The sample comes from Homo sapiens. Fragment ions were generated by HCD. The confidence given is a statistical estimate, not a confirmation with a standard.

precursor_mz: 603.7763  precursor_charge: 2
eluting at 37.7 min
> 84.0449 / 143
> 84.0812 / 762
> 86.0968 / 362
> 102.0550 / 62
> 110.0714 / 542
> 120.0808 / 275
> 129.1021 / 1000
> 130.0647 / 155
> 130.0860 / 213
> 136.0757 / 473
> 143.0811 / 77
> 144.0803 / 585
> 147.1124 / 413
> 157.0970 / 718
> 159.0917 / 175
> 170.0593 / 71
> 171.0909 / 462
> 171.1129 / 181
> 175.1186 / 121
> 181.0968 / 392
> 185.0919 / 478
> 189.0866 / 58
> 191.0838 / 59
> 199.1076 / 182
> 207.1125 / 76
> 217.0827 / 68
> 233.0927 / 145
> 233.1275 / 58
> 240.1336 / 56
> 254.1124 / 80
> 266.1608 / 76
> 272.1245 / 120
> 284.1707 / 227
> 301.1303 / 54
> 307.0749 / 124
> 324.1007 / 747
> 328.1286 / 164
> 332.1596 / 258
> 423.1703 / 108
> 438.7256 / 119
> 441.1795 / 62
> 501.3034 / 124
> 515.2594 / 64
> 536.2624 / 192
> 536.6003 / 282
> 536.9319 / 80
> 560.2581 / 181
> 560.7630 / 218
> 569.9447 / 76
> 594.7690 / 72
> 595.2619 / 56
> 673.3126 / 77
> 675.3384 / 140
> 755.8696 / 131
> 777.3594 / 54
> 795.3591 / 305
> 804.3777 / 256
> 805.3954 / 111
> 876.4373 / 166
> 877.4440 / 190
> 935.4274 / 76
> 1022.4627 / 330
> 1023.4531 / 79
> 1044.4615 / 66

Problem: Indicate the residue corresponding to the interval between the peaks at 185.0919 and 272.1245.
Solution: The two peaks differ by 87.0326; this matches serine (S), residue mass 87.0320.

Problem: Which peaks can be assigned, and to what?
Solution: 147.1124 (y1 +K) | 284.1707 (y2 +H) | 675.3384 (y5 +DLY) | 804.3777 (y6 +E) | 935.4274 (y7 +M) | 1022.4627 (y8 +S) | 560.2581 (y9++ +P) | 185.0919 (b2 +SP) | 272.1245 (b3 +S) | 129.1021 (y1-H2O) | 130.0860 (y1-NH3) | 266.1608 (y2-H2O) | 254.1124 (b3-H2O) | 157.0970 (a2) | 594.7690 (precursor-H2O++) | 595.2619 (precursor-NH3++) | 84.0449 (imm(E-H2O)) | 84.0812 (imm(K-NH3)) | 86.0968 (imm(L/I)) | 102.0550 (imm(E)) | 110.0714 (imm(H)) | 136.0757 (imm(Y)) | 560.7630 (y9++ M+1)

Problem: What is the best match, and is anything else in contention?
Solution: {"SPSMEDLYHK": 0.99}

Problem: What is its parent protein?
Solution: Cell division cycle and apoptosis regulator protein 1 (CCAR1, Q8IX12), residues 454 to 463.

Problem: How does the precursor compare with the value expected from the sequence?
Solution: By calculation the m/z is 603.7766, which means an error of -0.5 ppm.

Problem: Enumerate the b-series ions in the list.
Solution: b2 and b3.

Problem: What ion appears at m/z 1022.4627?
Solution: The annotation at m/z 1022.4627 is y8, which stands for the last 8 residues (SMEDLYHK), charge 1+.